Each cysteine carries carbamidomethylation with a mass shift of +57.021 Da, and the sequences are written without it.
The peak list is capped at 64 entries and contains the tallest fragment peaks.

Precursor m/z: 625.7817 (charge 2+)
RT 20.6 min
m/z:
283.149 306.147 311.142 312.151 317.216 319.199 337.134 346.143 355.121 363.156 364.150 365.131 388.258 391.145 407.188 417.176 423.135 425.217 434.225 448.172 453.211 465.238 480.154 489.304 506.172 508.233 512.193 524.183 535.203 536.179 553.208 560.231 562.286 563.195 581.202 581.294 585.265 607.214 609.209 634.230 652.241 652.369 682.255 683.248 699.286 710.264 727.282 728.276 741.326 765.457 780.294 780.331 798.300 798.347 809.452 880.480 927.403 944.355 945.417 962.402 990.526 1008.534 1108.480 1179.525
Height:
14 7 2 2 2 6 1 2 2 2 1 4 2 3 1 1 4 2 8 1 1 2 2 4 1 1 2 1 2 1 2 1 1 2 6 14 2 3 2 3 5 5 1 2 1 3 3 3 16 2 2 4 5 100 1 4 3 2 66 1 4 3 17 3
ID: AAYFGCFDTAK [firm]
Modifications: only the fixed ones | Elemental formula: C57H79N13O17S | Calculated mass: 1249.5438 Da | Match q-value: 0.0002
Peak annotations: y7 = 798.35 | y8 = 945.42 | y9 = 1108.48 | y6 = 741.33 | y5 = 581.29 | y4 = 434.23 | b3 = 306.15 | y3 = 319.20 | y7-H2O = 780.33 | int FGC = 365.13 | int CFD = 423.14 | y8-H2O = 927.40 | y10 = 1179.53 | int FDT-H2O = 346.14 | a4 = 425.22 | int GCFD = 480.15 | int YF = 311.14 | int FDT = 364.15 | b4 = 453.21 | int CFDT = 524.18

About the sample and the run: Proteins were subjected to digestion with trypsin. Instrument = timsTOF Pro.